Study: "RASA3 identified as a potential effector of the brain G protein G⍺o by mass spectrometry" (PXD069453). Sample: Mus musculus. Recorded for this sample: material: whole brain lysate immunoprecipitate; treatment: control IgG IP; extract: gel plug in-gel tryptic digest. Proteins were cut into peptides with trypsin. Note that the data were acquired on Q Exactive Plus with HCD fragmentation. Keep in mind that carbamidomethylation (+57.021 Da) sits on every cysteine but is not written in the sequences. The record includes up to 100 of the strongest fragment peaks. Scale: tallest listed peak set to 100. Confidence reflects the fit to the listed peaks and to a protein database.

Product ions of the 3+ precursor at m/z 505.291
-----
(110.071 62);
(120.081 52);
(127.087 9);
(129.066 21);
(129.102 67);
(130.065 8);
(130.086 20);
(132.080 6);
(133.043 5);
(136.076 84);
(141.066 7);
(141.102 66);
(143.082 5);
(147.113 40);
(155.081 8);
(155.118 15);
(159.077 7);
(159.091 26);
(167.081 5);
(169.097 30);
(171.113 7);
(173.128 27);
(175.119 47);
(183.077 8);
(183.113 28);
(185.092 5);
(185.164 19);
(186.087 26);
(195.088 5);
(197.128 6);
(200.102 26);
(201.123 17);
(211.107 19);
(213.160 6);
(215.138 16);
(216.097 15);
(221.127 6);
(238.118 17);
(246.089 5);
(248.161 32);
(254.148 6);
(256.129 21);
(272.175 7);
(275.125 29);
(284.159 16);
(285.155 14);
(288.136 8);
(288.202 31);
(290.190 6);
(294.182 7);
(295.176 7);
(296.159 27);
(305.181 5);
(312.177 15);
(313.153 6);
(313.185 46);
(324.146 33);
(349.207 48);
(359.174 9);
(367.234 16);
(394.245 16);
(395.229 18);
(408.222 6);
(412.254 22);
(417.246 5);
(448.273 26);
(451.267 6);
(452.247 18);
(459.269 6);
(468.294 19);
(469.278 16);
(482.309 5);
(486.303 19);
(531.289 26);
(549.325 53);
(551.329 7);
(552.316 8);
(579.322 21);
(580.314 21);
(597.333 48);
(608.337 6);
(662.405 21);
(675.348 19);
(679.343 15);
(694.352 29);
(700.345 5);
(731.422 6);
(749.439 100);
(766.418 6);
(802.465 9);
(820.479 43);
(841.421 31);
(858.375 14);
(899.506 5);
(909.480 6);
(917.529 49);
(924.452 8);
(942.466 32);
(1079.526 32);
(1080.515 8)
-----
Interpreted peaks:
ion	m/z
y1	147.11
y2	248.16
y3	349.21
y4	448.27
y5	549.33
y6	662.41
y7	749.44
y8	820.48
y9	917.53
y9++	459.27
b2	200.10
b3	313.19
b4	412.25
b5	469.28
b6	597.33
y1-H2O	129.10
y1-NH3	130.09
y7-H2O	731.42
y8-H2O	802.47
y9-H2O	899.51
b2-NH3	183.08
b3-H2O	295.18
b3-NH3	296.16
b4-H2O	394.25
b4-NH3	395.23
b5-H2O	451.27
b5-NH3	452.25
b6-H2O	579.32
b6-NH3	580.31
internal-PAS-H2O	238.12
internal-PAS	256.13
internal-VGQ	285.16
Candidates, best first:
* QALVGQPASLTVTTK (very strong)
PTMs: none
Explained intensity: 43%
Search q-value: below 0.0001
Measured neutral mass: 1512.851 Da